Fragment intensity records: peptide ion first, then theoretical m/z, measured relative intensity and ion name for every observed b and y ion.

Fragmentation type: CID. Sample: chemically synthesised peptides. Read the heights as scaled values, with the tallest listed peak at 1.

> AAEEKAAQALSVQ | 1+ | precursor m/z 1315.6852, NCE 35
x=1169.616 y=1.000 (b(12))
x=983.516 y=0.440 (b(10))
x=1070.548 y=0.210 (b(11))
x=870.432 y=0.160 (b(9))
x=799.394 y=0.130 (b(8))
x=671.336 y=0.100 (b(7))
x=1044.568 y=0.090 (y(10))
x=600.299 y=0.070 (b(6))
x=529.262 y=0.040 (b(5))
x=915.526 y=0.040 (y(9))
x=1173.611 y=0.040 (y(11))
x=401.167 y=0.020 (b(4))
x=716.394 y=0.010 (y(7))
x=787.431 y=0.010 (y(8))

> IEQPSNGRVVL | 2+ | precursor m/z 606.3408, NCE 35
x=841.489 y=1.000 (y(8))
x=540.793 y=0.860 (b(10)(2+))
x=485.277 y=0.410 (y(9)(2+))
x=371.193 y=0.300 (b(3))
x=243.134 y=0.130 (b(2))
x=491.259 y=0.130 (b(9)(2+))
x=969.548 y=0.110 (y(9))
x=981.511 y=0.080 (b(9))
x=543.361 y=0.070 (y(5))
x=231.170 y=0.040 (y(2))
x=372.722 y=0.040 (y(7)(2+))
x=421.248 y=0.040 (y(8)(2+))
x=549.799 y=0.040 (y(10)(2+))
x=657.404 y=0.030 (y(6))
x=744.436 y=0.030 (y(7))
x=882.443 y=0.030 (b(8))
x=669.320 y=0.020 (b(6))
x=468.245 y=0.010 (b(4))
x=555.277 y=0.010 (b(5))
x=1080.580 y=0.010 (b(10))

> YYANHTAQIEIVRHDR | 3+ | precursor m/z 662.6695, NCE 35
x=830.437 y=1.000 (y(14)(2+))
x=906.445 y=0.650 (b(15)(2+))
x=737.897 y=0.470 (y(12)(2+))
x=795.458 y=0.360 (y(6))
x=669.368 y=0.230 (y(11)(2+))
x=821.358 y=0.170 (b(7))
x=398.171 y=0.140 (b(3))
x=618.844 y=0.140 (y(10)(2+))
x=327.134 y=0.100 (b(2))
x=649.273 y=0.090 (b(5))
x=519.296 y=0.060 (y(8)(2+))
x=750.321 y=0.060 (b(6))
x=512.214 y=0.040 (b(4))
x=583.306 y=0.030 (y(4))
x=596.275 y=0.030 (b(10)(2+))
x=652.817 y=0.030 (b(11)(2+))
x=780.402 y=0.030 (b(13)(2+))
x=911.969 y=0.030 (y(15)(2+))
x=1062.500 y=0.030 (b(9))
x=427.205 y=0.020 (y(3))
x=462.754 y=0.020 (y(7)(2+))
x=1191.543 y=0.020 (b(10))
x=475.212 y=0.010 (b(8)(2+))
x=531.754 y=0.010 (b(9)(2+))
x=949.416 y=0.010 (b(8))

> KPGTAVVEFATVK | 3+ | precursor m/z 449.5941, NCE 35
x=554.330 y=1.000 (b(6))
x=397.226 y=0.830 (y(7)(2+))
x=694.377 y=0.820 (y(6))
x=565.334 y=0.750 (y(5))
x=391.724 y=0.450 (b(8)(2+))
x=551.301 y=0.440 (b(11)(2+))
x=347.229 y=0.340 (y(3))
x=327.203 y=0.300 (b(7)(2+))
x=653.398 y=0.280 (b(7))
x=418.266 y=0.240 (y(4))
x=793.445 y=0.170 (y(7))
x=283.176 y=0.140 (b(3))
x=455.261 y=0.120 (b(5))
x=782.441 y=0.100 (b(8))
x=246.181 y=0.080 (y(2))
x=277.668 y=0.080 (b(6)(2+))
x=500.777 y=0.080 (b(10)(2+))
x=465.258 y=0.070 (b(9)(2+))
x=600.835 y=0.060 (b(12)(2+))
x=147.113 y=0.030 (y(1))
x=228.134 y=0.030 (b(5)(2+))
x=609.840 y=0.020 (y(12)(2+))
x=384.224 y=0.010 (b(4))
x=532.803 y=0.010 (y(10)(2+))

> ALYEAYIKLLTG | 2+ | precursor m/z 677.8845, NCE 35
x=640.368 y=1.000 (b(11)(2+))
x=1178.682 y=0.880 (b(10))
x=824.419 y=0.520 (b(7))
x=531.350 y=0.420 (y(5))
x=807.497 y=0.350 (y(7))
x=1065.598 y=0.320 (b(9))
x=644.434 y=0.290 (y(6))
x=711.335 y=0.280 (b(6))
x=585.824 y=0.240 (y(10)(2+))
x=589.845 y=0.210 (b(10)(2+))
x=548.271 y=0.190 (b(5))
x=878.535 y=0.190 (y(8))
x=533.303 y=0.120 (b(9)(2+))
x=952.514 y=0.120 (b(8))
x=1007.577 y=0.100 (y(9))
x=477.234 y=0.080 (b(4))
x=1170.641 y=0.060 (y(10))
x=403.255 y=0.050 (y(4))
x=476.761 y=0.040 (b(8)(2+))
x=290.171 y=0.030 (y(3))
x=348.192 y=0.030 (b(3))
x=642.366 y=0.030 (y(11)(2+))
x=504.292 y=0.010 (y(9)(2+))

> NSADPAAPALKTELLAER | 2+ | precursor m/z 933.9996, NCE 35
x=740.430 y=1.000 (y(14)(2+))
x=1240.726 y=0.420 (y(11))
x=620.867 y=0.090 (y(11)(2+))
x=1479.853 y=0.090 (y(14))
x=627.273 y=0.080 (b(7))
x=831.457 y=0.060 (y(7))
x=959.552 y=0.060 (y(8))
x=1311.763 y=0.060 (y(12))
x=656.385 y=0.050 (y(12)(2+))
x=797.944 y=0.050 (y(15)(2+))
x=601.367 y=0.030 (y(5))
x=833.462 y=0.030 (y(16)(2+))
x=1072.636 y=0.030 (y(9))
x=730.409 y=0.020 (y(6))
x=876.978 y=0.020 (y(17)(2+))
x=1143.673 y=0.020 (y(10))
x=1266.632 y=0.020 (b(13))
x=1382.800 y=0.020 (y(13))
x=375.199 y=0.010 (y(3))
x=388.146 y=0.010 (b(4))
x=556.236 y=0.010 (b(6))
x=908.447 y=0.010 (b(10))

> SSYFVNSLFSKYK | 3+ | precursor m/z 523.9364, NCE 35
x=698.314 y=1.000 (b(6))
x=616.837 y=0.348 (y(10)(2+))
x=741.885 y=0.151 (y(12)(2+))
x=543.303 y=0.136 (y(9)(2+))
x=175.071 y=0.106 (b(2))
x=672.372 y=0.091 (y(5))
x=493.769 y=0.076 (y(8)(2+))
x=336.689 y=0.030 (y(5)(2+))
x=338.135 y=0.030 (b(3))
x=485.203 y=0.030 (b(4))
x=310.176 y=0.015 (y(2))
x=785.346 y=0.015 (b(7))

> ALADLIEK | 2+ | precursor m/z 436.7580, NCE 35
x=688.388 y=1.000 (y(6))
x=185.128 y=0.270 (b(2))
x=617.350 y=0.100 (y(5))
x=401.239 y=0.040 (y(7)(2+))
x=256.166 y=0.030 (b(3))
x=276.155 y=0.020 (y(2))
x=389.239 y=0.020 (y(3))
x=502.324 y=0.020 (y(4))
x=597.361 y=0.020 (b(6))
x=726.403 y=0.020 (b(7))
x=484.277 y=0.010 (b(5))
x=801.472 y=0.010 (y(7))